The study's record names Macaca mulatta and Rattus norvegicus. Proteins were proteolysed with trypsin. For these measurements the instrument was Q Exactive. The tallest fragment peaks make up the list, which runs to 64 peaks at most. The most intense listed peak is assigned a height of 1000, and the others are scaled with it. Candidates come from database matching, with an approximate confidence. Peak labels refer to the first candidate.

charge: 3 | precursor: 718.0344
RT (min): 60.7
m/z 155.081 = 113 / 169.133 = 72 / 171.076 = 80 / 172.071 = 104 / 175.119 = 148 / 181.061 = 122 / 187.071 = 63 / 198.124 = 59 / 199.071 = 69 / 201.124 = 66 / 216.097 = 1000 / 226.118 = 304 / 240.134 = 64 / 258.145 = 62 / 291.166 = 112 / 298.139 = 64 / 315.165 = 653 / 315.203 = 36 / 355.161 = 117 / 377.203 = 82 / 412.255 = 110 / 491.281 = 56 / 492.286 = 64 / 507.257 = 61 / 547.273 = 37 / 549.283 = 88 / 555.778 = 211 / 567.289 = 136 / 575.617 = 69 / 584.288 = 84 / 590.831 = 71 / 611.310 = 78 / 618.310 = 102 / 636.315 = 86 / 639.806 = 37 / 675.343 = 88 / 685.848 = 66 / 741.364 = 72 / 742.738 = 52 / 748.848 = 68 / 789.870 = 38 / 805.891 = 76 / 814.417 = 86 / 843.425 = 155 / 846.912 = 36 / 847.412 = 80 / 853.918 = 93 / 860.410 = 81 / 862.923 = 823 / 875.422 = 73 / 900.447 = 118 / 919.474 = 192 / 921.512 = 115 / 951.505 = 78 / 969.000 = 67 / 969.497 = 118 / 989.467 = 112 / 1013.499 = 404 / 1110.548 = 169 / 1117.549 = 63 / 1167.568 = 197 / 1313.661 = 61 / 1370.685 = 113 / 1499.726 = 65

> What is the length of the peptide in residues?
Length: 20 residues.

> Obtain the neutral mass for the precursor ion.
Neutral mass: 2151.081 Da; formula: (m/z − 1.00728) × 3.

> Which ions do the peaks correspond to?
155.081: internal GP, 187.071: internal EG, 198.124: internal PQ-CO, 199.071: b2-NH3, 216.097: b2, 226.118: internal PQ, 258.145: y2-H2O, 298.139: b3-NH3, 315.165: b3, 355.161: internal PQE, 377.203: y3, 549.283: y5, 618.310: y6-H2O, 636.315: y6, 685.848: y13²⁺, 741.364: y14-H2O²⁺, 805.891: y15-NH3²⁺, 853.918: y16-H2O²⁺, 860.410: y8, 862.923: y16²⁺, 919.474: y17²⁺, 969.000: y18²⁺, 969.497: y18²⁺ M+1, 1117.549: y10, 1313.661: y12, 1370.685: y13, 1499.726: y14

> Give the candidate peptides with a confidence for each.
SQVLPQEGPVKESHSTATEK (99%)

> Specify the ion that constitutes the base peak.
The ion b2 gives the peak at m/z 216.097; it corresponds to the first 2 residues (SQ), charge 1+.

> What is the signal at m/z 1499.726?
What appears at m/z 1499.726 is y14, namely the last 14 residues (EGPVKESHSTATEK), charge 1+.